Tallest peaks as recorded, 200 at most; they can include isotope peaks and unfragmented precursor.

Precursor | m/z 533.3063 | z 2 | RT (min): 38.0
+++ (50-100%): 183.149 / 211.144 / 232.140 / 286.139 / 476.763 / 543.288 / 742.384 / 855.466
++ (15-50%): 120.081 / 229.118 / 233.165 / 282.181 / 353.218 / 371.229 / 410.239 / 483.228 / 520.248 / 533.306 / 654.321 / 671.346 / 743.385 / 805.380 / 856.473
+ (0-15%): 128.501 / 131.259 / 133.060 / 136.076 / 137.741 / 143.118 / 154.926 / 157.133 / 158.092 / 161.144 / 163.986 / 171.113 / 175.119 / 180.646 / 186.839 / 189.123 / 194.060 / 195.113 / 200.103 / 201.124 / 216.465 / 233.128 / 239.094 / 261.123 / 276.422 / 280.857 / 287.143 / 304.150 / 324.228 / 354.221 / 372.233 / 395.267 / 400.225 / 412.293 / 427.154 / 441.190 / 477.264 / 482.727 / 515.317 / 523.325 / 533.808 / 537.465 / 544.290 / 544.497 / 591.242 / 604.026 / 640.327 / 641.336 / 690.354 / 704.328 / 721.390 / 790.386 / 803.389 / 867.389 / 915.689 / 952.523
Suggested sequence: IPLAQPVDGR (0.99)
Elemental formula: C47H80N14O14 | Explained intensity: 60% | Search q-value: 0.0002 | Taxon: Candidatus Thiodictyon | Neutral mass: 1064.598 Da | Order not shown by the fragments: P6-D8
Fragment matches: 543.288 y5, 742.384 y7, 232.140 y2, 476.763 y9++, 183.149 a2, 211.144 b2, 855.466 y8, 282.181 int. PLA, 671.346 y6, 410.239 int. PLAQ, 533.306 prec++, 743.385 y7 isotope, 856.473 y8 isotope, 654.321 y6-NH3, 477.264 y9++ isotope, 523.325 b5, 952.523 y9, 544.290 y5 isotope, 324.228 b3, 533.808 prec++ isotope, 175.119 y1, 158.092 y1-NH3, 395.267 b4, 200.103 int. AQ

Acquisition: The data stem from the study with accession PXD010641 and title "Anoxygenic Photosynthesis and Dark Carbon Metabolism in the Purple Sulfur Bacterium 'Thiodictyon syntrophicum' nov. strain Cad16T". Species: Candidatus Thiodictyon syntrophicum str. Cad16. Recorded for this sample: strain: Cad16T; genome: GCA_002813775.1; material: cells from in situ dialysis bag culture; medium: autotrophic Pfennig's medium II; setting: Lake Cadagno chemocline, in situ. Cleaved with trypsin. Recorded with HCD fragmentation (instrument: Q Exactive).